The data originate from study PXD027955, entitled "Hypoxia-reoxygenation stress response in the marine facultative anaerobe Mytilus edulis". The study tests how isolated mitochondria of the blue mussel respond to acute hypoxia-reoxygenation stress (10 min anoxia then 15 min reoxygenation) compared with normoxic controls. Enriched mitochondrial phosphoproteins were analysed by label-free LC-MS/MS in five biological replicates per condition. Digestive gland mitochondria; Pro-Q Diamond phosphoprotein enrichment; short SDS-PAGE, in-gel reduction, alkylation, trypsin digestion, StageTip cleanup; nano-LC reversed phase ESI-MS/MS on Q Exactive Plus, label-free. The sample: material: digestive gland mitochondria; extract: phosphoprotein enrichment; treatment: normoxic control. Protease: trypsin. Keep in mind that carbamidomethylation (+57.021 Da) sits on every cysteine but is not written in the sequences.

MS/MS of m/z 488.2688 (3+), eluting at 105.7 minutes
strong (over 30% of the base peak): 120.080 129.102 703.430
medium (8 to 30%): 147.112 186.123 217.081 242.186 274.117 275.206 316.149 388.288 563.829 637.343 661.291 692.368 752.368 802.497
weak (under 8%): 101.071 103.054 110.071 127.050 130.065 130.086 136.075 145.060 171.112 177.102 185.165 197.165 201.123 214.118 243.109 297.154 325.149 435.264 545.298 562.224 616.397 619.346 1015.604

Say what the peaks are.
y1	147.11
y2	275.21
y3	388.29
y5	616.40
y6	703.43
y7	802.50
y9	1015.60
b5	562.22
b6	661.29
y1-H2O	129.10
y1-NH3	130.09
y10-NH3++	563.83
a2	145.06
int(NV-CO)	186.12
int(NV)	214.12
int(SE)	217.08
int(LK)	242.19
int(QN)	243.11
int(VSE)	316.15
imm(Q)	101.07
imm(F)	120.08

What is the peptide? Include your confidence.
  DGFQNVVSEVLKK: 99%

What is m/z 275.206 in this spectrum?
m/z 275.206 = y2; the last 2 residues (KK), charge 1+.

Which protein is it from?
CD9 (MEDL_8463, A0A8S3QAL5), residues 45 to 57.

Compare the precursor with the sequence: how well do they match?
Error in ppm: +1.2 (calculated m/z 488.2682).